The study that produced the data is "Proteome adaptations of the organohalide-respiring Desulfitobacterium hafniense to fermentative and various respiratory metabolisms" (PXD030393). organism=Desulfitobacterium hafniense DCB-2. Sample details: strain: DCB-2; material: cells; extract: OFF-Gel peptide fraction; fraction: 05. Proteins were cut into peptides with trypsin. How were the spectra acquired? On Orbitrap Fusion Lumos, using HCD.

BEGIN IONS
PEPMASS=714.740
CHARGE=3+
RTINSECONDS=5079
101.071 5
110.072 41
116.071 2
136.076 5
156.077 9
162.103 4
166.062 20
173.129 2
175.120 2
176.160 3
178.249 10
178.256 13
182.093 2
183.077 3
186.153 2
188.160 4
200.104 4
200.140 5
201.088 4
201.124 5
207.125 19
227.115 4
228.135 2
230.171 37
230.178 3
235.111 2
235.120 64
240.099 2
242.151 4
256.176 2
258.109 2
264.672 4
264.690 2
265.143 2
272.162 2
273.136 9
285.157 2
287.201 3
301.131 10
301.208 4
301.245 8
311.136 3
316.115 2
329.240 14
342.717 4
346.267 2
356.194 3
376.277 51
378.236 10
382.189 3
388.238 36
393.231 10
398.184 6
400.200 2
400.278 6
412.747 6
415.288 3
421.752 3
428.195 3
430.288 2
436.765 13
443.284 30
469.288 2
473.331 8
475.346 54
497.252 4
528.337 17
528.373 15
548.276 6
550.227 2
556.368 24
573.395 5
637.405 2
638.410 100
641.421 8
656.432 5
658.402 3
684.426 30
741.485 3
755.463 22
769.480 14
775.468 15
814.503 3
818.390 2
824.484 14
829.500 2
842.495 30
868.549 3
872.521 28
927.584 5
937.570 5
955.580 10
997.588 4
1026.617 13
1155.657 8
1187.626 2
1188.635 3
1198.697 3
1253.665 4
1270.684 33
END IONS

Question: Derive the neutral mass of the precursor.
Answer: Take the m/z, subtract 1.00728, multiply what remains by 3, and you get 2141.198 Da.

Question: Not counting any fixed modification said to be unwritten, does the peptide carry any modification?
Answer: Yes, as follows: a TMT 6/10/11-plex tag on the N-terminus and a TMT 6/10/11-plex tag on K15.

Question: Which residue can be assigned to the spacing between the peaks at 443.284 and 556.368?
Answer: Gap 113.084: leucine or isoleucine (L/I), residue mass 113.084.

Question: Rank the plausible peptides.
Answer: [+229.1629]-VNIQASLAEDPHYVK[+229.1629], 99%

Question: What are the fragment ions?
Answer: y3 at 638.410; internal PH at 235.120; y2 at 475.346; y1 at 376.277; immonium H at 110.072; cleaved tag at 230.171; y4^2+ at 388.238; b10 at 1270.684; b4 at 684.426; b2 at 443.284; b6 at 842.495; y5 at 872.521; b3 at 556.368; b5 at 755.463; internal PH-CO at 207.125; y4 at 775.468; a3 at 528.373; b1 at 329.240; b6-H2O at 824.484; y5^2+ at 436.765; b8 at 1026.617; internal HY at 301.131; b7 at 955.580; internal HY-CO at 273.136; b9 at 1155.657; a1 at 301.245; internal PHY at 398.184; b7-H2O at 937.570; a4 at 656.432; immonium Y at 136.076; immonium Q at 101.071; internal NI-CO at 200.140; internal SL at 201.124; a7 at 927.584; internal IQ at 242.151; b10-NH3 at 1253.665; internal QA at 200.104; internal PHYV at 497.252; internal AE at 201.088; a2 at 415.288; internal AE-H2O at 183.077; y8 13C at 1188.635; a6 at 814.503; internal NIQ at 356.194; y8 at 1187.626; internal NI at 228.135; internal SL-CO at 173.129; internal HYV at 400.200; internal AED at 316.115; internal ASL at 272.162

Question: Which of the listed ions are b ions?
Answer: b1, b2, b3, b4, b5, b6, b7, b8, b9 and b10.